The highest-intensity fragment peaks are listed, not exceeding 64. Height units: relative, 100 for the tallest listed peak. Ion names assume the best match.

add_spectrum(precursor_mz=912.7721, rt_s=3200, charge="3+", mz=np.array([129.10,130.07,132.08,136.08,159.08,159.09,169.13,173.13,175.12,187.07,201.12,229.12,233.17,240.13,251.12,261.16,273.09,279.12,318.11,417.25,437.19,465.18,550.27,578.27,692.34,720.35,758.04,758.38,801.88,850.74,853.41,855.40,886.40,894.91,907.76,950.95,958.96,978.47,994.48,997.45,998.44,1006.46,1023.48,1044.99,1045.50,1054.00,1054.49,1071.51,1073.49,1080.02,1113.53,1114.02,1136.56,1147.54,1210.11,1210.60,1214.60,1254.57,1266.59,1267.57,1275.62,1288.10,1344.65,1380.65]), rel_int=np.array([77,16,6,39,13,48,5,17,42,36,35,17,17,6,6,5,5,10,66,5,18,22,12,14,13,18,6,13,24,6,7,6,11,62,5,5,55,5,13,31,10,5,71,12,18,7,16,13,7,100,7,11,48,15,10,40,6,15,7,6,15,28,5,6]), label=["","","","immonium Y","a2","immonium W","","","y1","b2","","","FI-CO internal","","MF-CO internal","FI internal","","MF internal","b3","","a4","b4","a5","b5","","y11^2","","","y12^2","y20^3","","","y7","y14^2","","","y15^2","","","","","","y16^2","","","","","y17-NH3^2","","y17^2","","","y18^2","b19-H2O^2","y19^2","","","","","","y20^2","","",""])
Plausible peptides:
1) GEMFILEKGEYPRWNTWSSSYR, firm
Modifications: none
Formula: C125H178N32O36S
Precursor mass error: +5.2 ppm
Organism: Homo sapiens
Residues whose order the peaks leave open: G1-E2, G9-E10, P12-N15, T16-Y21

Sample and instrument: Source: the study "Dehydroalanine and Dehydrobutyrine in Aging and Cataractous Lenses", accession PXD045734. The sample was prepared from Homo sapiens. Lens regions homogenized and split into water-soluble, urea-soluble and urea-insoluble fractions; reduced, alkylated, trypsin-digested, STAGE-tip cleaned; nanoLC C18 90-min gradient, Q Exactive Plus, data-dependent HCD MS/MS. Experimental condition: material: lens fiber cells; extract: urea-insoluble fraction; lens region: inner nucleus. Proteins were cut into peptides with trypsin. Method used for fragmentation: HCD.